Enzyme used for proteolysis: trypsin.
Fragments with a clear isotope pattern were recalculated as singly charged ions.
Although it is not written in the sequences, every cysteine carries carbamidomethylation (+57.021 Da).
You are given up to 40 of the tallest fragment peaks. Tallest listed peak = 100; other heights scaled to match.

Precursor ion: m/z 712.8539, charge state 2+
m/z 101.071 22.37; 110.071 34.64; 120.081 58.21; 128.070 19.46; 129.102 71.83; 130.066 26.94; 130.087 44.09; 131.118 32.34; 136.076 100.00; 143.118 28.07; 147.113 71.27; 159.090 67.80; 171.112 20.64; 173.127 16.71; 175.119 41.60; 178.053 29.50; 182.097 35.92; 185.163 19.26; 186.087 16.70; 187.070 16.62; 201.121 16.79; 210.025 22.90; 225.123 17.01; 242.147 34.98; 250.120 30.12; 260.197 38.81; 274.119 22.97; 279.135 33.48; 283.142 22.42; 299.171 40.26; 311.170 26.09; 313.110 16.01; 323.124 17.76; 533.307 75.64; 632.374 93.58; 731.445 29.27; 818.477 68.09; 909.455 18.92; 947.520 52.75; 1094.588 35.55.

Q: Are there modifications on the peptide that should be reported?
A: Nope.

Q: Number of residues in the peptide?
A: 14 residues long.

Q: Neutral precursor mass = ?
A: Neutral mass: 1423.693 Da; formula: (m/z − 1.00728) × 2.

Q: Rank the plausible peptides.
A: ADGSFESVVASSLR 99%

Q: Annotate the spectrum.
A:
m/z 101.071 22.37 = unassigned; 110.071 34.64 = unassigned; 120.081 58.21 = imm(F); 128.070 19.46 = unassigned; 129.102 71.83 = unassigned; 130.066 26.94 = unassigned; 130.087 44.09 = unassigned; 131.118 32.34 = unassigned; 136.076 100.00 = unassigned; 143.118 28.07 = unassigned; 147.113 71.27 = unassigned; 159.090 67.80 = unassigned; 171.112 20.64 = unassigned; 173.127 16.71 = unassigned; 175.119 41.60 = y1+; 178.053 29.50 = unassigned; 182.097 35.92 = unassigned; 185.163 19.26 = unassigned; 186.087 16.70 = unassigned; 187.070 16.62 = b2+; 201.121 16.79 = unassigned; 210.025 22.90 = unassigned; 225.123 17.01 = unassigned; 242.147 34.98 = unassigned; 250.120 30.12 = unassigned; 260.197 38.81 = unassigned; 274.119 22.97 = unassigned; 279.135 33.48 = unassigned; 283.142 22.42 = unassigned; 299.171 40.26 = unassigned; 311.170 26.09 = unassigned; 313.110 16.01 = unassigned; 323.124 17.76 = unassigned; 533.307 75.64 = y5+; 632.374 93.58 = y6+; 731.445 29.27 = y7+; 818.477 68.09 = y8+; 909.455 18.92 = unassigned; 947.520 52.75 = y9+; 1094.588 35.55 = y10+.

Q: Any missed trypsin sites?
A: No missed sites.